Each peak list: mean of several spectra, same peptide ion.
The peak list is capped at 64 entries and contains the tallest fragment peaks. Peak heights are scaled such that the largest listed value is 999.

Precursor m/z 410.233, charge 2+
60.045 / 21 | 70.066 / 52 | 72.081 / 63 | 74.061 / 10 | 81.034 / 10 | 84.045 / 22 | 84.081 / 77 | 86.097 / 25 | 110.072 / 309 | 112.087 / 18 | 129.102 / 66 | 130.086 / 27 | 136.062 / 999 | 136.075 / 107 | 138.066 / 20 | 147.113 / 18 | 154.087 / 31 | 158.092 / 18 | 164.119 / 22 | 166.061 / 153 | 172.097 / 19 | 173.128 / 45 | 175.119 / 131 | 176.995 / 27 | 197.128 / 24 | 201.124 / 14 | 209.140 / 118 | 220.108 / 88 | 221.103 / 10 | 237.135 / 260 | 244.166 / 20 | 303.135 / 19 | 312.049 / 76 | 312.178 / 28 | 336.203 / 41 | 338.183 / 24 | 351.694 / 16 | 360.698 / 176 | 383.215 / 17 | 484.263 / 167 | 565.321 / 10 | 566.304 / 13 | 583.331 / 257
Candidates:
#1 VHVTAHR (prob. 0.99)
Modifications: none
Calculated monoisotopic mass: 818.4511 Da
Matched intensity: 47%
Protein match: dCTP deaminase (dcd, P28248)
Identified fragments:
imm(V)	72.081
imm(T)	74.061
imm(H)	110.072
imm(R-NH3)	112.087
y1-NH3	158.092
int(VT-CO)	173.128
y1	175.119
int(VT)	201.124
a2	209.140
b2	237.135
y2	312.178
b3	336.203
int(HVT)	338.183
y6-H2O++	351.694
y6++	360.698
y3	383.215
y4	484.263
y5-H2O	565.321
y5-NH3	566.304
y5	583.331

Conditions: The sample was taken from Escherichia coli. These are HCD spectra.